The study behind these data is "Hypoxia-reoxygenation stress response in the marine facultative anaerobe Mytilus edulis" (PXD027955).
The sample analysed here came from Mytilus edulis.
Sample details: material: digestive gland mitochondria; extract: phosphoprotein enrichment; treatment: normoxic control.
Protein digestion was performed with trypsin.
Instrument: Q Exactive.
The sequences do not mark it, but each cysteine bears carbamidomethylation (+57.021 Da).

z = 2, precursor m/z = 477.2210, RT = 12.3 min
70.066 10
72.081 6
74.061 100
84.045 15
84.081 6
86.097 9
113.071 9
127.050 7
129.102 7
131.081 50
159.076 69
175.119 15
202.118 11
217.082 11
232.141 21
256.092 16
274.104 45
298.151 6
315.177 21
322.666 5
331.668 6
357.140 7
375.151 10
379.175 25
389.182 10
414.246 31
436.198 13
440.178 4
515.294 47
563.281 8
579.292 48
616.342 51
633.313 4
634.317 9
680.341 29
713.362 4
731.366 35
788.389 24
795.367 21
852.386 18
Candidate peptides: {"TGDTTVM[Oxidation]GR": 0.99}
Modified residues: oxidation on M7 | Calculated mass: 952.4284 Da | Mass error: -1.0 ppm | Matched intensity: 85% | Bond coverage: 7 of 8 | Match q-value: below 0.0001 | Stretches of unproven order: T5-V6
Annotation:
- 175.119: y1
- 232.141: y2
- 379.175: y3
- 579.292: y5
- 680.341: y6
- 795.367: y7
- 852.386: y8
- 159.076: b2
- 274.104: b3
- 375.151: b4
- 315.177: y3-64
- 414.246: y4-64
- 515.294: y5-64
- 616.342: y6-64
- 331.668: y6-18^2+
- 731.366: y7-64
- 389.182: y7-18^2+
- 788.389: y8-64
- 256.092: b3-18
- 357.140: b4-18
- 74.061: a1
- 131.081: a2
- 217.082: internal DT
- 72.081: imm V